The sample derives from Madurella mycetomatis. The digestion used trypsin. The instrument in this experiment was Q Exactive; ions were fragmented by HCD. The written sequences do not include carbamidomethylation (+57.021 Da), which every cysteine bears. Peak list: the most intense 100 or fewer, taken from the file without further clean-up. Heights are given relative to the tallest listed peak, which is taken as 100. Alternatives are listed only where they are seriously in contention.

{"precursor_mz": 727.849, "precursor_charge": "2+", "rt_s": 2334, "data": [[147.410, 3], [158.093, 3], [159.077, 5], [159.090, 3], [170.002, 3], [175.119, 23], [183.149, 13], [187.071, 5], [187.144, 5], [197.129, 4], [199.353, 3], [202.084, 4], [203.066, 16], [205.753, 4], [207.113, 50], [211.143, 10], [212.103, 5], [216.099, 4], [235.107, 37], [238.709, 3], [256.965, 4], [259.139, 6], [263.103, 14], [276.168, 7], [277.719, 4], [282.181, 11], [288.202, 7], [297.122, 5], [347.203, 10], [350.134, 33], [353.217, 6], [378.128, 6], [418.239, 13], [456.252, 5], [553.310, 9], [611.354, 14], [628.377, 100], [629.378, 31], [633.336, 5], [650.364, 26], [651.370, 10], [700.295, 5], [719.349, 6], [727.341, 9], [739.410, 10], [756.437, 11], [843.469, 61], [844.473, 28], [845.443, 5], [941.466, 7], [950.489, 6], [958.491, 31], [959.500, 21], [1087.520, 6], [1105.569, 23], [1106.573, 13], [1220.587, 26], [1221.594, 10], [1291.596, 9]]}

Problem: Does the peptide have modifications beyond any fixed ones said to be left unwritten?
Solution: Nope.

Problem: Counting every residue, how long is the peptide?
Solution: The peptide is 13 residues long.

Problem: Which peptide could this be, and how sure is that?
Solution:
  YADFDSQPLAATR, 0.99

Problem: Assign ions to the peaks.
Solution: y1-17 (158.093), internal AD-28 (159.077), y1 (175.119), internal PL-28 (183.149), internal AD (187.071), internal DS (203.066), a2 (207.113), internal PL (211.143), internal SQ (216.099), b2 (235.107), y2-17 (259.139), internal DF (263.103), y2 (276.168), internal PLA (282.181), y3 (347.203), b3 (350.134), internal PLAA (353.217), internal DFD (378.128), y4 (418.239), y6-17 (611.354), y6 (628.377), y6 iso1 (629.378), y7-17 (739.410), y7 (756.437), y8 (843.469), y8 iso1 (844.473), y9-17 (941.466), y9 (958.491), y9 iso1 (959.500), y10 (1105.569), y10 iso1 (1106.573), y11 (1220.587), y11 iso1 (1221.594)